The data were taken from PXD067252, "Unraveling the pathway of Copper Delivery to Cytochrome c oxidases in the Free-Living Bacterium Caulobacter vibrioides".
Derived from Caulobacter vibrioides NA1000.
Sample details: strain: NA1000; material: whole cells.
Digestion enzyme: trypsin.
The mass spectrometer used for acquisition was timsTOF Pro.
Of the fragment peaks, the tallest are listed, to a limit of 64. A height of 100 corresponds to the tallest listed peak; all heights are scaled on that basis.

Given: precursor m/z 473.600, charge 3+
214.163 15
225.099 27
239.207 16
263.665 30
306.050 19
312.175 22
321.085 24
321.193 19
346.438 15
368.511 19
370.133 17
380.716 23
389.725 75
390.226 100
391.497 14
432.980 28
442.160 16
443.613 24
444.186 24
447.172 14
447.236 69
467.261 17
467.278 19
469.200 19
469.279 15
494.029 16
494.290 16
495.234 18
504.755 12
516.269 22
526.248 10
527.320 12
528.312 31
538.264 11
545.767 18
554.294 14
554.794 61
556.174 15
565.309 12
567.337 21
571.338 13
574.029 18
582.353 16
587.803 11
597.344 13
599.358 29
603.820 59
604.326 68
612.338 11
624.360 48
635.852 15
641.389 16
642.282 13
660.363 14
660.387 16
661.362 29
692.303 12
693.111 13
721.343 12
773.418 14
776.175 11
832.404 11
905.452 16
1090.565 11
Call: VLVVDDHPVNRR - 99%
Elemental formula: C61H103N21O18 | Theoretical neutral mass: 1417.7790 Da | Intensity explained: 28% | Neutral mass: 1417.778 Da | Residues the ladder does not order: P8-R12
Explained peaks: 321.193 -> y5++, 389.725 -> y6++, 447.236 -> y7++, 504.755 -> y8++, 545.767 -> y9-NH3++, 554.294 -> y9++, 603.820 -> y10++, 604.326 -> y10++ isotope, 624.360 -> y5-NH3, 641.389 -> y5, 660.363 -> y11++